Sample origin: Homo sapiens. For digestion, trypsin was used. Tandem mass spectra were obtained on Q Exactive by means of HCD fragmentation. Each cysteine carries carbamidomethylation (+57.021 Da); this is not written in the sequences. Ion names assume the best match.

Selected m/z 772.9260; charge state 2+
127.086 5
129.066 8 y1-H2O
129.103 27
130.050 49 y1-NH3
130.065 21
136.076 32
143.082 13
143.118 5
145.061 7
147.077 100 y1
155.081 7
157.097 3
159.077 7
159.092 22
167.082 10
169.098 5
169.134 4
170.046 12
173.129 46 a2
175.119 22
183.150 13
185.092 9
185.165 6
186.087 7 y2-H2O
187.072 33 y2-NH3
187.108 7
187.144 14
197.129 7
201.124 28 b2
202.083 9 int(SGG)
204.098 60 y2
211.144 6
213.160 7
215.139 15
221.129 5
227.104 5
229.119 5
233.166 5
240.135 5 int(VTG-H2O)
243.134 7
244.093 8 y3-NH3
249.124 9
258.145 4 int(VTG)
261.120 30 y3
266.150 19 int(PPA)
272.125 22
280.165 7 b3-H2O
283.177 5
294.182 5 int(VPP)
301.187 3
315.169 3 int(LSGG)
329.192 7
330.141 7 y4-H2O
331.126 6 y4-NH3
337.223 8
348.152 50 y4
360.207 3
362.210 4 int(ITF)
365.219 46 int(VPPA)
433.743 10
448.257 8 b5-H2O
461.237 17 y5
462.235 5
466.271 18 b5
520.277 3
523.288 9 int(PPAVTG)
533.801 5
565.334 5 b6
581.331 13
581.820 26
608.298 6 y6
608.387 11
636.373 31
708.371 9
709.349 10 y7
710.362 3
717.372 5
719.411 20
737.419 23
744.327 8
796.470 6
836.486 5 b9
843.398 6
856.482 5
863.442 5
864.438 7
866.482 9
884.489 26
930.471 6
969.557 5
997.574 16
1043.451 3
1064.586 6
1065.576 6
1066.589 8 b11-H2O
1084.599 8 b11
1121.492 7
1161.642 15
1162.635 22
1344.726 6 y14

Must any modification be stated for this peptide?
No, nothing to report.

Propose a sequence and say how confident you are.
TVPPAVTGITFLSGGQ
Confidence: almost certain

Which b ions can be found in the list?
b2, b5, b6, b9 and b11.